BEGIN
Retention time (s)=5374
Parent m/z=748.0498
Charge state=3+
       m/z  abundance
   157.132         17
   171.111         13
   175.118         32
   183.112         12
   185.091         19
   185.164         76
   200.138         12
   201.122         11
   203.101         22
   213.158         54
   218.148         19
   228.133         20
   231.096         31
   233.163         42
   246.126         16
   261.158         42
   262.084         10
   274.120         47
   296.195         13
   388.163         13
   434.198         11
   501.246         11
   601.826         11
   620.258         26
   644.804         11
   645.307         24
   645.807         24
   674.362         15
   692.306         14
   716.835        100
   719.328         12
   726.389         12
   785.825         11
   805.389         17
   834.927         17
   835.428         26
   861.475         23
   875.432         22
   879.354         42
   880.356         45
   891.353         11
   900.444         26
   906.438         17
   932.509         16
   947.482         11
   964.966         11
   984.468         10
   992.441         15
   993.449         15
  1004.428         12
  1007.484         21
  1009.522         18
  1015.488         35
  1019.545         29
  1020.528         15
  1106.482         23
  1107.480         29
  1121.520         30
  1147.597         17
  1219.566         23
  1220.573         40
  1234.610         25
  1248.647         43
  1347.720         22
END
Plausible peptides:
- LVTEMGTYVTQSALSSSRPSK, 0.99
PTMs: none
Elemental formula: C95H160N26O34S
Precursor mass error: -1.6 ppm
Share of listed intensity explained: 28%
Bond coverage: 10 of 20
Protein match: Coatomer subunit beta (COPB1, A0A671UWT9)
Taxon: Sparus aurata
Precursor neutral mass: 2241.128 Da
Assigned peaks: 861.475 is y8 | 932.509 is y9 | 1019.545 is y10 | 1147.597 is y11 | 1248.647 is y12 | 1347.720 is y13 | 674.362 is y13 2+ | 834.927 is y16 2+ | 900.444 is y17 2+ | 964.966 is y18 2+ | 1015.488 is y19 2+ | 213.158 is b2 | 296.195 is b3-H2O | 185.164 is a2 | 835.428 is y16 2+ isotope

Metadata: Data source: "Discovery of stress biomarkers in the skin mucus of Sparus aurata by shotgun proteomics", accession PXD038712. The sample under study is from Sparus aurata. Recorded for this sample: material: skin mucus; treatment: repeated net-handling. Proteins were cut into peptides with trypsin. These spectra were measured on Q Exactive.